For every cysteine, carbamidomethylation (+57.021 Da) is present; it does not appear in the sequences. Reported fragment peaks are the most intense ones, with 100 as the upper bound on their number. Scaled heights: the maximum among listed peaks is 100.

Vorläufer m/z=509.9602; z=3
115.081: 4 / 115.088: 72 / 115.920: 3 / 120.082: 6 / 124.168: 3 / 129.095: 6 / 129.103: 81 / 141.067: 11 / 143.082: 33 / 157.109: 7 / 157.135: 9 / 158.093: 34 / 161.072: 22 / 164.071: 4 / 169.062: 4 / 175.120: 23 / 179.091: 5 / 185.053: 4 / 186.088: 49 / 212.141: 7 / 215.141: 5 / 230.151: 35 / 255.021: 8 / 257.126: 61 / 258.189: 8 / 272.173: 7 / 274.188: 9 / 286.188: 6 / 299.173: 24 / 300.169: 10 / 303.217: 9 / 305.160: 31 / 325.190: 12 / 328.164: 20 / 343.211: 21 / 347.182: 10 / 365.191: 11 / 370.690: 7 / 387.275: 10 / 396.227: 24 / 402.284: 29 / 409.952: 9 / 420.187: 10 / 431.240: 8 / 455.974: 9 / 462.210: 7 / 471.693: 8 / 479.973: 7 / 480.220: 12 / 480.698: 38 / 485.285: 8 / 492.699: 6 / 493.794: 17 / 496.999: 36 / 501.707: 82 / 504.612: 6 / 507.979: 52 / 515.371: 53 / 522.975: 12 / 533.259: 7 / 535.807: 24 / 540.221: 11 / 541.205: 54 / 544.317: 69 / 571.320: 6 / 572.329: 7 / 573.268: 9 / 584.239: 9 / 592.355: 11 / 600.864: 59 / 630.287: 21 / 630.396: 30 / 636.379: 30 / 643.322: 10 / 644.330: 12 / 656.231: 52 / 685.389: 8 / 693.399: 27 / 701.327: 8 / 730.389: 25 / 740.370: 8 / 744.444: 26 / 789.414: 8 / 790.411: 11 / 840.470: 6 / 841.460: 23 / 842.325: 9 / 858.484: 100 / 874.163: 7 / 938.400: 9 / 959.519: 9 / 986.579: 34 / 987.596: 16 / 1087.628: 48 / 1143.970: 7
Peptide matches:
- AANAITKNNDLVRK: near certain
Molecular formula: C64H114N22O21 | Calculated mass: 1526.8529 Da | Intensity explained: 54% | Cleavages seen: 11 of 13 | From protein: Tropomodulin-3 (TMOD3, Q9NYL9) | Location: 331-344 | Organism: Homo sapiens | Order taken from the database: R13-K14
Ions assigned:
mz,ion
115.088,a2
129.103,y1-H2O
143.082,b2
158.093,int AN-CO
186.088,int AN
212.141,int TK-H2O
215.141,int IT
230.151,int TK
257.126,b3
258.189,y4 2+
286.188,y2-NH3
299.173,int NAI
300.169,a4
303.217,y2
328.164,b4
402.284,y3
485.285,y8-NH3 2+
493.794,y8 2+
515.371,y4
535.807,y9-NH3 2+
544.317,y9 2+
600.864,y10 2+
630.396,y5
636.379,y11 2+
693.399,y12 2+
744.444,y6
840.470,y7-H2O
841.460,y7-NH3
858.484,y7
986.579,y8
1087.628,y9

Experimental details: Species sampled: Homo sapiens. Digestion was done with trypsin. Fragmentation by HCD.